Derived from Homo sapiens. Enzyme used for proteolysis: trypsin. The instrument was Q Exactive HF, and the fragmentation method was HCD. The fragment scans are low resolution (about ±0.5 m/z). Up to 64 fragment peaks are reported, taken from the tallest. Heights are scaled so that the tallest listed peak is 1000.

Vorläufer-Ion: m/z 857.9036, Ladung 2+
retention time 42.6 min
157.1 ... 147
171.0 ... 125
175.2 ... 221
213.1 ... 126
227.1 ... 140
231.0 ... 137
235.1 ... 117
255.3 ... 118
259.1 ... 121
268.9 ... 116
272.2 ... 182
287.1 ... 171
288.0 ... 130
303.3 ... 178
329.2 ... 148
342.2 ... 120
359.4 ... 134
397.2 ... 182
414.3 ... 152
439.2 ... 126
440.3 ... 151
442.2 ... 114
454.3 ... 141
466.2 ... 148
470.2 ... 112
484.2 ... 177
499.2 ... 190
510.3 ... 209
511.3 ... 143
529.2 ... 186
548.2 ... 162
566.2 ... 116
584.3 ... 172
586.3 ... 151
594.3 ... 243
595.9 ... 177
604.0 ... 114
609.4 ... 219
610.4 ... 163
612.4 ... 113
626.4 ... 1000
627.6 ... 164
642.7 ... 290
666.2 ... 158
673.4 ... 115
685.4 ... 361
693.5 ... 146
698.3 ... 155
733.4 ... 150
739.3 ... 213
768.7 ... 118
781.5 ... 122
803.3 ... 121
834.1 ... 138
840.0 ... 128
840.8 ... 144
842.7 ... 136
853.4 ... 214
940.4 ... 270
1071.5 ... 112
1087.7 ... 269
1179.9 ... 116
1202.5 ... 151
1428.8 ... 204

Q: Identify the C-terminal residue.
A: Arginine, i.e. R.

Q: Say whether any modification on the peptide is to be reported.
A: No modifications to list.

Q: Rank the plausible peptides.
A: GGATPEDFSNLPPEQR (confidence 99%)

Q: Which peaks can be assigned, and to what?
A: 157.1 = y1-H2O; 175.2 = y1; 259.1 = a4; 287.1 = b4; 303.3 = y2; 414.3 = y3-H2O; 529.2 = y4; 609.4 = y5-NH3; 626.4 = y5; 627.6 = y5 isotope; 739.3 = y6; 853.4 = y7; 940.4 = y8; 1071.5 = b11-H2O; 1087.7 = y9; 1202.5 = y10; 1428.8 = y12

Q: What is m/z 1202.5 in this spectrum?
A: At m/z 1202.5 the ion is y10, which denotes the last 10 residues (DFSNLPPEQR), charge 1+.

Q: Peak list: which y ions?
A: y1, y2, y4, y5, y6, y7, y8, y9, y10 and y12.